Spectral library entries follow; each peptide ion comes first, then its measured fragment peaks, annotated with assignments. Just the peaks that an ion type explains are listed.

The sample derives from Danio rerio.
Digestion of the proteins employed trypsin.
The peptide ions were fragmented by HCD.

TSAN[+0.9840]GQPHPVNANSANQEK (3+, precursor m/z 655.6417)
m_z = 159.077 h = 5 assignment = internal SA
m_z = 161.092 h = 90 assignment = a2
m_z = 171.077 h = 51 assignment = b2-H2O
m_z = 186.088 h = 6 assignment = internal GQ
m_z = 189.088 h = 51 assignment = b2
m_z = 207.125 h = 21 assignment = internal PH-CO
m_z = 235.120 h = 43 assignment = internal PH
m_z = 242.114 h = 21 assignment = b3-H2O
m_z = 243.111 h = 5 assignment = internal NQ
m_z = 258.146 h = 9 assignment = y2-H2O
m_z = 276.156 h = 6 assignment = y2
m_z = 301.115 h = 11 assignment = internal N[+0.9840]GQ
m_z = 372.153 h = 7 assignment = internal NQE
m_z = 386.205 h = 4 assignment = y3-H2O
m_z = 387.190 h = 7 assignment = y3-NH3
m_z = 404.217 h = 5 assignment = y3
m_z = 518.259 h = 16 assignment = y4
m_z = 586.288 h = 13 assignment = y11^2
m_z = 589.297 h = 5 assignment = y5
m_z = 646.311 h = 7 assignment = y12-NH3^2
m_z = 676.328 h = 11 assignment = y6
m_z = 703.347 h = 32 assignment = y13^2
m_z = 790.370 h = 6 assignment = y7
m_z = 795.886 h = 31 assignment = y15^2
m_z = 844.392 h = 8 assignment = y8-NH3
m_z = 844.889 h = 17 assignment = y16-NH3^2
m_z = 853.398 h = 49 assignment = y16^2
m_z = 861.411 h = 14 assignment = y8
m_z = 879.913 h = 5 assignment = y17-H2O^2
m_z = 880.413 h = 8 assignment = y17-NH3^2
m_z = 888.918 h = 38 assignment = y17^2
m_z = 923.925 h = 6 assignment = y18-NH3^2
m_z = 932.436 h = 17 assignment = y18^2
m_z = 958.431 h = 5 assignment = y9-NH3
m_z = 975.451 h = 21 assignment = y9
m_z = 1074.525 h = 7 assignment = y10
m_z = 1153.569 h = 5 assignment = y11-H2O
m_z = 1154.546 h = 19 assignment = y11-NH3
m_z = 1171.573 h = 100 assignment = y11
m_z = 1308.644 h = 7 assignment = y12
m_z = 1405.698 h = 12 assignment = y13
ID confidence: secure

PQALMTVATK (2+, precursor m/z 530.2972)
m_z = 129.103 h = 30 assignment = y1-H2O
m_z = 130.087 h = 17 assignment = y1-NH3
m_z = 147.113 h = 31 assignment = y1
m_z = 198.124 h = 35 assignment = a2
m_z = 200.104 h = 4 assignment = internal QA
m_z = 201.124 h = 4 assignment = internal TV
m_z = 226.119 h = 100 assignment = b2
m_z = 230.150 h = 9 assignment = y2-H2O
m_z = 248.161 h = 35 assignment = y2
m_z = 272.162 h = 4 assignment = internal TVA
m_z = 297.157 h = 40 assignment = b3
m_z = 301.188 h = 4 assignment = y3-H2O
m_z = 313.188 h = 6 assignment = internal QAL
m_z = 319.198 h = 37 assignment = y3
m_z = 382.247 h = 6 assignment = a4
m_z = 393.216 h = 5 assignment = b4-NH3
m_z = 403.203 h = 6 assignment = internal MTVA
m_z = 410.241 h = 14 assignment = b4
m_z = 417.219 h = 7 assignment = internal ALMT
m_z = 418.267 h = 17 assignment = y4
m_z = 472.766 h = 22 assignment = y9-H2O^2
m_z = 513.286 h = 8 assignment = a5
m_z = 519.315 h = 24 assignment = y5
m_z = 521.785 h = 22 assignment = p-NH3^2
m_z = 541.283 h = 5 assignment = b5
m_z = 624.317 h = 9 assignment = b6-H2O
m_z = 632.348 h = 4 assignment = y6-H2O
m_z = 642.329 h = 10 assignment = b6
m_z = 650.356 h = 34 assignment = y6
m_z = 723.391 h = 6 assignment = b7-H2O
m_z = 741.399 h = 4 assignment = b7
m_z = 763.440 h = 32 assignment = y7
m_z = 816.467 h = 9 assignment = y8-H2O
m_z = 834.477 h = 98 assignment = y8
m_z = 944.527 h = 5 assignment = y9-H2O
m_z = 945.509 h = 27 assignment = y9-NH3
m_z = 962.536 h = 33 assignment = y9
ID confidence: secure

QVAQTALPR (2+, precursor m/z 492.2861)
m_z = 158.093 h = 2 assignment = y1-NH3
m_z = 175.119 h = 13 assignment = y1
m_z = 200.103 h = 8 assignment = internal AQ
m_z = 200.140 h = 47 assignment = a2
m_z = 210.124 h = 18 assignment = b2-H2O
m_z = 211.108 h = 5 assignment = b2-NH3
m_z = 228.135 h = 12 assignment = b2
m_z = 255.146 h = 17 assignment = y2-NH3
m_z = 272.172 h = 23 assignment = y2
m_z = 281.162 h = 6 assignment = b3-H2O
m_z = 282.146 h = 8 assignment = b3-NH3
m_z = 283.142 h = 3 assignment = internal AQT-H2O
m_z = 299.172 h = 7 assignment = b3
m_z = 301.152 h = 2 assignment = internal AQT
m_z = 334.198 h = 7 assignment = y6-H2O^2
m_z = 368.231 h = 2 assignment = y3-NH3
m_z = 370.211 h = 2 assignment = y7-NH3^2
m_z = 372.188 h = 2 assignment = internal AQTA
m_z = 385.257 h = 11 assignment = y3
m_z = 409.220 h = 3 assignment = b4-H2O
m_z = 410.205 h = 2 assignment = b4-NH3
m_z = 456.294 h = 23 assignment = y4
m_z = 483.281 h = 42 assignment = p-H2O^2
m_z = 511.252 h = 2 assignment = b5-NH3
m_z = 557.342 h = 50 assignment = y5
m_z = 581.305 h = 3 assignment = b6-H2O
m_z = 667.390 h = 4 assignment = y6-H2O
m_z = 668.375 h = 15 assignment = y6-NH3
m_z = 685.401 h = 25 assignment = y6
m_z = 694.390 h = 2 assignment = b7-H2O
m_z = 738.429 h = 3 assignment = y7-H2O
m_z = 739.415 h = 6 assignment = y7-NH3
m_z = 756.438 h = 100 assignment = y7
m_z = 855.507 h = 7 assignment = y8
ID confidence: secure